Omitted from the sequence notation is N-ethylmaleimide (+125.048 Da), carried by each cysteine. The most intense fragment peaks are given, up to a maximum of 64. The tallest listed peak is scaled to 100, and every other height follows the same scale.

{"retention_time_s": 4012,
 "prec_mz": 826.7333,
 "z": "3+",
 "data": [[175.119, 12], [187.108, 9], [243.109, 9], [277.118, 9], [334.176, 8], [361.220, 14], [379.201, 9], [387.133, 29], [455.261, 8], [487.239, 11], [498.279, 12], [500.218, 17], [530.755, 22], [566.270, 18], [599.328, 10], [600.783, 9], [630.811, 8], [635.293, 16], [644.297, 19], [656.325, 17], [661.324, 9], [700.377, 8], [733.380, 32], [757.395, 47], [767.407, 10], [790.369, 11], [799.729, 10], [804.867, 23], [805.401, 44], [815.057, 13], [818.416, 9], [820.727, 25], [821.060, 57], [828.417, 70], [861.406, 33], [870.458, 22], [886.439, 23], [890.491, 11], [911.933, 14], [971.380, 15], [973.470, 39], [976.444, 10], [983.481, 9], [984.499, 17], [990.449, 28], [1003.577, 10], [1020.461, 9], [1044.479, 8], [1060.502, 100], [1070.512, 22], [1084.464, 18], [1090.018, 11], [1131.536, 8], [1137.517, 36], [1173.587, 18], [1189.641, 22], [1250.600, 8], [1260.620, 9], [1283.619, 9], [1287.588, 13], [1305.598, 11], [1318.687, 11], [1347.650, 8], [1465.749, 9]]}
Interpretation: (+42.01)-KENLETLGGM(+15.99)SSISSEGTTHSVR [85%]
Mods: acetylation on the N-terminus and oxidation on M10; Chemical formula: C100H168N30O41S; Mass error: +3.1 ppm; Matched intensity: 59%; Bond coverage: 16 of 22; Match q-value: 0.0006; Observed mass: 2477.178 Da; Order not fixed by the main ion series: K1-E2, N3-E5, T6-L7, S21-V22
Interpreted peaks: y1 175.119 | y3 361.220 | y4 498.279 | y5 599.328 | y6 700.377 | y7 757.395 | y7(2+) 379.201 | y8 886.439 | y9 973.470 | y9(2+) 487.239 | y10 1060.502 | y10(2+) 530.755 | y11 1173.587 | y12 1260.620 | y12(2+) 630.811 | y13 1347.650 | y16(2+) 804.867 | y18(2+) 911.933 | y21(2+) 1090.018 | b5 656.325 | b7 870.458 | b9 984.499 | b10 1131.536 | b10(2+) 566.270 | b12 1305.598 | b16(2+) 861.406 | b11-H2O(2+) 600.783 | b12-H2O 1287.588 | b12-H2O(2+) 644.297 | p-CH4SO(3+) 805.401 | p-H2O(3+) 820.727 | p-NH3(3+) 821.060 | int(SV) 187.108

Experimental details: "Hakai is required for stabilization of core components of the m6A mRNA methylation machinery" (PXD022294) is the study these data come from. Sample species: Drosophila melanogaster. Sample details: strain: S2R+; material: cells; silac mix: Hakai knockdown (heavy) vs lacZ control knockdown (light), forward. For digestion, trypsin was used. The fragmentation method was HCD, and the measurements were made on Q Exactive Plus.